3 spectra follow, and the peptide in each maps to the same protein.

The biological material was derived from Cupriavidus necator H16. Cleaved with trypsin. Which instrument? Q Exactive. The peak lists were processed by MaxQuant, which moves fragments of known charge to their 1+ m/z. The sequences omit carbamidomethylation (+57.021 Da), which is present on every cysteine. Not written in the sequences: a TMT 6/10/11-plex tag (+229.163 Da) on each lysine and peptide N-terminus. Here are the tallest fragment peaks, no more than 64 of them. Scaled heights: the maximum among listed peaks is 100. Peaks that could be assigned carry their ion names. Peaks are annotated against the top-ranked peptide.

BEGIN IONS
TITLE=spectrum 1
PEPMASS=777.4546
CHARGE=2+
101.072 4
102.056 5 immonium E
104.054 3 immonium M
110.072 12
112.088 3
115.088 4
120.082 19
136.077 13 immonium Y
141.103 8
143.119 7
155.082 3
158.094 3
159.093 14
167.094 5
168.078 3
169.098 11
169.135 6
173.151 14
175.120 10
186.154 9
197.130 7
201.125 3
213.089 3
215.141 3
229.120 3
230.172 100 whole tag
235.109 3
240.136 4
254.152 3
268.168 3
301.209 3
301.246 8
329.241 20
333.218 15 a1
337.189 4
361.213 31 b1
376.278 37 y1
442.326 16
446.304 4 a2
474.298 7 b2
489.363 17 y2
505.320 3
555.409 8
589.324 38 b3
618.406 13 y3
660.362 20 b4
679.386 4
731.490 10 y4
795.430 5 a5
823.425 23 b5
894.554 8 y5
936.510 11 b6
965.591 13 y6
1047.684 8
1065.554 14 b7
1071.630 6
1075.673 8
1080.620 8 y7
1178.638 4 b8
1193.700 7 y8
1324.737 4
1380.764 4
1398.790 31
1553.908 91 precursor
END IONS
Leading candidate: MIDAYIELK
Posterior probability: 99%
Other contenders: none

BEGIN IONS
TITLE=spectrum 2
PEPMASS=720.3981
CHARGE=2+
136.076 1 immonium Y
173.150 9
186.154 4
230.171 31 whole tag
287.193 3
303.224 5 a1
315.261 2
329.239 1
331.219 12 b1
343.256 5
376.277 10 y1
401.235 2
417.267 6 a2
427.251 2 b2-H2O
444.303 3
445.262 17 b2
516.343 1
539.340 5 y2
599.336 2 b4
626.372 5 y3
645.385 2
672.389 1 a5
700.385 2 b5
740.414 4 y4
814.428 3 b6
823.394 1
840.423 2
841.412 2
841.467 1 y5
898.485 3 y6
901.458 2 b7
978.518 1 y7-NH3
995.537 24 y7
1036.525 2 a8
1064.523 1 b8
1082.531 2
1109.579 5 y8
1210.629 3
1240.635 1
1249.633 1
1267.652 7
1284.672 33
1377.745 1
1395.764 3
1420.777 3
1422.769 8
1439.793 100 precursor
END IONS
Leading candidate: TNPGTNSYK
Posterior probability: 99%
Other contenders: none

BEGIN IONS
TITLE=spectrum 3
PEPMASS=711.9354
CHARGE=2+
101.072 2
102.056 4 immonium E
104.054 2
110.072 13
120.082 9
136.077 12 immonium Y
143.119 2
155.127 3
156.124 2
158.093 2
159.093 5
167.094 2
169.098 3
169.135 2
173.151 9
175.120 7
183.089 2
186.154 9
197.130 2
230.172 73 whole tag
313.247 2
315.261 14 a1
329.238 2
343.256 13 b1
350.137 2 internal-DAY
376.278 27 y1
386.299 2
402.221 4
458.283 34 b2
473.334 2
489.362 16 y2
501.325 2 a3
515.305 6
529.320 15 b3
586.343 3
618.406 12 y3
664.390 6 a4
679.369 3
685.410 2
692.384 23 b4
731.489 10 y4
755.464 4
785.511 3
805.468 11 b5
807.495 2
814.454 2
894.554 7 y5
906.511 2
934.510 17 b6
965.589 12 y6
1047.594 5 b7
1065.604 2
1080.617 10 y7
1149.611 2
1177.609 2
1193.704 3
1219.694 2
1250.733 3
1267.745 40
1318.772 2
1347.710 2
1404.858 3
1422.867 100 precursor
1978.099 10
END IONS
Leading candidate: IDAYIELK
Posterior probability: 99%
Other contenders: none

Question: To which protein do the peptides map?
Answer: Glutamine synthetase (glnA1, Q0K990).

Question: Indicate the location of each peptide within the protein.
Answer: TNPGTNSYK (315-323), MIDAYIELK (441-449), IDAYIELK (442-449).

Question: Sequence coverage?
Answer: covered=18; length=471 residues; coverage=4%